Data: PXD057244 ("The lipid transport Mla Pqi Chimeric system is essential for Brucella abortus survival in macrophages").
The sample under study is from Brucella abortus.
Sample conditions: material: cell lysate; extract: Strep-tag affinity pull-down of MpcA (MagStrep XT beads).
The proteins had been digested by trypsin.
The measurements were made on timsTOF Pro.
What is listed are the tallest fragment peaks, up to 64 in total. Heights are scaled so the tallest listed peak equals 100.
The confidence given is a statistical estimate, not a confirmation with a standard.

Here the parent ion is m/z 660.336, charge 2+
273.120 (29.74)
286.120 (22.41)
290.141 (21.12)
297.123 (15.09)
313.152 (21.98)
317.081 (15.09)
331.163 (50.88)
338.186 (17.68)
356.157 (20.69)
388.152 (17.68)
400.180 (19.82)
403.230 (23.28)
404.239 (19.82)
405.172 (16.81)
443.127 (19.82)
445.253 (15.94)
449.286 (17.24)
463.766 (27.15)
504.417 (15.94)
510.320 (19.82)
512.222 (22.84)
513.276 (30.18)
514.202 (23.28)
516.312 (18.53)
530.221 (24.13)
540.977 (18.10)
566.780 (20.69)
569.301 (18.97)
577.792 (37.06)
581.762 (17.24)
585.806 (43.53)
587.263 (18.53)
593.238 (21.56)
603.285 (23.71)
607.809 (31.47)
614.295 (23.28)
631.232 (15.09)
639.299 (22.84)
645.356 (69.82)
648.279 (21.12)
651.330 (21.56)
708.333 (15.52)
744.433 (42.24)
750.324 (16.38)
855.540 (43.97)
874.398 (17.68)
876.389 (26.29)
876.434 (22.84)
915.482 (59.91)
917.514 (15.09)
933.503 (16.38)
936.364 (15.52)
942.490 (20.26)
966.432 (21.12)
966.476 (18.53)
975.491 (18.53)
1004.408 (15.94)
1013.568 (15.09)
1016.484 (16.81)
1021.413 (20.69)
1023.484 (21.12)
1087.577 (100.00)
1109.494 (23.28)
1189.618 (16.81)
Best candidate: MTATGNVEIVER 0.99
Modified residues: none; Theoretical neutral mass: 1318.6551 Da; From protein: LPS-assembly protein LptD (lptD, Q57E55); Protein positions: 97-108; Species: Brucella abortus
Assigned peaks:
mz,ion
273.120,int TGN
286.120,b3-H2O
331.163,int TATG
400.180,int GNVE
403.230,y3
405.172,b4
516.312,y4
585.806,y11-H2O^2
645.356,y5
651.330,p-H2O^2
744.433,y6
915.482,y8
1087.577,y10